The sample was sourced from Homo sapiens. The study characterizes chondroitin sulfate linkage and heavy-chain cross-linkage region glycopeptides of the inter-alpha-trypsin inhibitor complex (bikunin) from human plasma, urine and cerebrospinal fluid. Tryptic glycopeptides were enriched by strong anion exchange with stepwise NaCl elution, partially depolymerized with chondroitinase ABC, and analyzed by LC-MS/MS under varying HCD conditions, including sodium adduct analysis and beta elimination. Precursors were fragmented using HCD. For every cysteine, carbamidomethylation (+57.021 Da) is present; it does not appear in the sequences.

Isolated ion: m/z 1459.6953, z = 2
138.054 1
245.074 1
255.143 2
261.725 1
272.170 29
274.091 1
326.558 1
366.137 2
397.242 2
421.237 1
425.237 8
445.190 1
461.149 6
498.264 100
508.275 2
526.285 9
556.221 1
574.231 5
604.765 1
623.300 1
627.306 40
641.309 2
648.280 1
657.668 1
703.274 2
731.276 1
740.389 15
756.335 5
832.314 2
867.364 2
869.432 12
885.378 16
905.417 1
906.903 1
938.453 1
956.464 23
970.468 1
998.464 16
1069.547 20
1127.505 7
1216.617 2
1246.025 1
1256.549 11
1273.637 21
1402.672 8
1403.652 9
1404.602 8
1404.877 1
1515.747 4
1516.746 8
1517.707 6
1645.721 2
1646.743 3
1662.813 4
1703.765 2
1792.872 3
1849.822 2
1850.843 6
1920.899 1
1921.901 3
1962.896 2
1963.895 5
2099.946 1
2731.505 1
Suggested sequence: (pyro)-QTVLTDDEIEEFLEGFLSELEPEPR
Posterior probability: 99%
Mods: cyclisation to pyroglutamate on the N-terminus; Chemical formula: C130H196N28O48; Calculated mass: 2917.3757 Da; Precursor error: +0.1 ppm; Backbone bonds with an ion: 19 of 24; From protein: Adipocyte enhancer-binding protein 1 (AEBP1, Q8IUX7); Order taken from the database: Q1-L4, P22-E23, P24-R25
Interpreted peaks: 272.170 y2 +PR, 498.264 y4 +PE, 627.306 y5 +E, 740.389 y6 +L, 869.432 y7 +E, 956.464 y8 +S, 1069.547 y9 +L, 1216.617 y10 +F, 1273.637 y11 +G, 1402.672 y12 +E, 1515.747 y13 +L, 1662.813 y14 +F, 1920.899 y16 +EE, 425.237 b4, 526.285 b5 +T, 641.309 b6 +D, 756.335 b7 +D, 885.378 b8 +E, 998.464 b9 +I, 1127.505 b10 +E, 1256.549 b11 +E, 1645.721 b14 +FLE, 1849.822 b16 +GF, 1962.896 b17 +L, 255.143 y2-NH3, 938.453 y8-H2O, 508.275 b5-H2O, 623.300 b6-H2O, 867.364 b8-H2O, 397.242 a4, 970.468 a9, 245.074 DE internal, 445.190 LTDD internal, 461.149 TDDE internal, 1516.746 y13 iso1, 1921.901 y16 iso1